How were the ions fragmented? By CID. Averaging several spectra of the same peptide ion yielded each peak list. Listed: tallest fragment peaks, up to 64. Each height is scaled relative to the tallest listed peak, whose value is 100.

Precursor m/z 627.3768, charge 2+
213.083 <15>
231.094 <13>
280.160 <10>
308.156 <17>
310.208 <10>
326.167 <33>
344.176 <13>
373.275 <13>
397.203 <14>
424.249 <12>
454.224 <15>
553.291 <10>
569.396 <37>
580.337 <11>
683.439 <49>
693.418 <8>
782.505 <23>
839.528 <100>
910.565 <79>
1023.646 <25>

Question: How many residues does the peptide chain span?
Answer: Peptide length = 12 residues.

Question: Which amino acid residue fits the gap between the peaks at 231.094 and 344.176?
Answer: Subtraction gives 113.082, which matches the residue mass of leucine or isoleucine (L/I) (113.084).

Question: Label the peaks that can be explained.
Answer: y3+ at 373.275, y5+ at 569.396, y6+ at 683.439, y7+ at 782.505, y8+ at 839.528, y9+ at 910.565, y10+ at 1023.646, b2+ at 231.094, b3+ at 344.176, b2-H2O+ at 213.083, b3-H2O+ at 326.167, b4-H2O+ at 397.203, b5-H2O+ at 454.224, b6-H2O+ at 553.291, internal-PVI at 310.208, internal-NPVI at 424.249

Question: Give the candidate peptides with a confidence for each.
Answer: ETLAGVNPVIIK
Chance of being right: 99%
Not ruled out: n/a

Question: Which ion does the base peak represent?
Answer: The peak at m/z 839.528 is the ion y8+, which here means the last 8 residues (GVNPVIIK), charge 1+.

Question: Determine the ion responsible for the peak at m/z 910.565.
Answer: The ion y9+ gives the peak at m/z 910.565; it corresponds to the last 9 residues (AGVNPVIIK), charge 1+.

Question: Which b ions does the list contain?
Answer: b2 and b3.

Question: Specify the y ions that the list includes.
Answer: y3, y5, y6, y7, y8, y9 and y10.